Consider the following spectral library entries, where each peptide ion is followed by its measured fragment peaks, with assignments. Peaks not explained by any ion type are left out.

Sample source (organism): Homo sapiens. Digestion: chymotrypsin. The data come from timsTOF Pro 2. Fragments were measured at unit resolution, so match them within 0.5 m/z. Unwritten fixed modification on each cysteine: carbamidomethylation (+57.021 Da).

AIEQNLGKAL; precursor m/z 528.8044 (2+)
[331.27] 16 <y3>
[371.23] 15 <y4-NH3>
[388.28] 47 <y4>
[424.28] 5 <b4-H2O>
[436.77] 8 <y8++>
[493.32] 12 <y9++>
[501.36] 16 <y5>
[539.27] 7 <b5-NH3>
[556.30] 15 <b5>
[615.40] 43 <y6>
[616.41] 11 <y6 isotope>
[652.35] 19 <b6-NH3>
[669.38] 7 <b6>
[726.43] 14 <b7>
[727.43] 7 <b7 isotope>
[743.45] 45 <y7>
[744.46] 20 <y7 isotope>
[854.47] 21 <b8>
[872.49] 100 <y8>
[908.48] 5 <b9-NH3>
[925.51] 14 <b9>
[926.51] 9 <b9 isotope>
Match confidence: very strong

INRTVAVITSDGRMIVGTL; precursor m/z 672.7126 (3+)
[272.20] 10 <y3-H2O>
[389.27] 5 <y4>
[434.30] 10 <b8++>
[484.82] 11 <b9++>
[485.33] 11 <b4>
[502.35] 5 <y5>
[575.32] 8 <y11++>
[576.68] 10 <b16+++ or b11-H2O++>
[584.37] 6 <b5>
[614.37] 10 <b12++>
[623.03] 12 <y12-H2O++ or b18-H2O+++>
[633.38] 4 <y6>
[655.41] 23 <b6>
[666.73] 100 <precursor-H2O+++>
[692.41] 12 <b13++>
[754.47] 84 <b7>
[755.48] 22 <b7 isotope>
[814.46] 58 <b15++>
[846.49] 18 <y8>
[850.50] 4 <b8-NH3>
[863.99] 78 <b16++>
[867.54] 33 <b8>
[868.55] 12 <b8 isotope>
[892.50] 64 <b17++>
[934.01] 22 <b18-H2O++>
[943.02] 29 <b18++ or y18-H2O++>
[961.51] 13 <y9>
[1048.53] 23 <y10>
[1049.54] 6 <y10 isotope>
[1149.58] 5 <y11>
Match confidence: very strong

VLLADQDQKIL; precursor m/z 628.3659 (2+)
[213.19] 13 <b2>
[245.22] 9 <y2>
[326.27] 23 <b3>
[369.32] 11 <a4>
[373.32] 13 <y3>
[397.32] 10 <b4>
[430.19] 10 <y7++>
[484.27] 23 <y4-NH3 or a5>
[501.36] 25 <y4>
[502.37] 10 <y4 isotope>
[512.34] 20 <b5>
[522.32] 27 <y9++>
[616.30] 13 <y5>
[744.44] 10 <y6>
[755.42] 7 <b7>
[859.46] 62 <y7>
[860.46] 17 <y7 isotope>
[883.40] 23 <b8>
[912.48] 43 <y8-H2O>
[930.49] 97 <y8>
[931.47] 6 <y8 isotope>
[994.50] 8 <b9-NH3>
[1011.54] 18 <b9>
[1012.53] 8 <b9 isotope>
[1026.55] 15 <y9-NH3>
[1043.56] 100 <y9>
[1044.56] 32 <y9 isotope>
[1124.63] 6 <b10>
Match confidence: very strong

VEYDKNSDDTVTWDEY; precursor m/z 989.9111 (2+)
[293.15] 5 <y2-H2O>
[392.21] 13 <b3>
[426.18] 35 <y3>
[594.24] 14 <y4-H2O>
[607.36] 6 <a5>
[612.25] 42 <y4>
[613.25] 12 <y4 isotope>
[618.25] 5 <b5-NH3>
[713.29] 100 <y5>
[714.29] 54 <y5 isotope>
[721.32] 17 <a6>
[812.35] 14 <y6>
[834.86] 15 <b14++>
[875.86] 20 <y14++>
[899.38] 43 <b15++>
[913.39] 5 <y7>
[951.39] 10 <b8>
[952.40] 7 <b8 isotope>
[980.90] 15 <precursor-H2O++>
[1066.40] 6 <b9>
[1266.52] 37 <b11>
[1267.52] 34 <b11 isotope>
Match confidence: very strong

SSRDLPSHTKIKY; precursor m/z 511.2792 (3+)
[310.21] 7 <y2>
[328.70] 9 <b6++>
[431.74] 9 <b8-H2O++>
[446.23] 8 <b4>
[450.95] 90 <b12+++>
[487.31] 30 <y8++>
[505.30] 100 <precursor-H2O+++>
[543.84] 12 <y9++>
[551.38] 15 <y4>
[555.31] 41 <b10++>
[559.30] 37 <b5>
[560.31] 12 <b5 isotope>
[602.84] 20 <b11-H2O++>
[611.85] 64 <b11++>
[652.42] 54 <y5>
[653.42] 10 <y5 isotope>
[675.90] 25 <b12++>
[743.38] 48 <b7>
[744.38] 27 <b7 isotope>
[876.49] 5 <y7>
Match confidence: very strong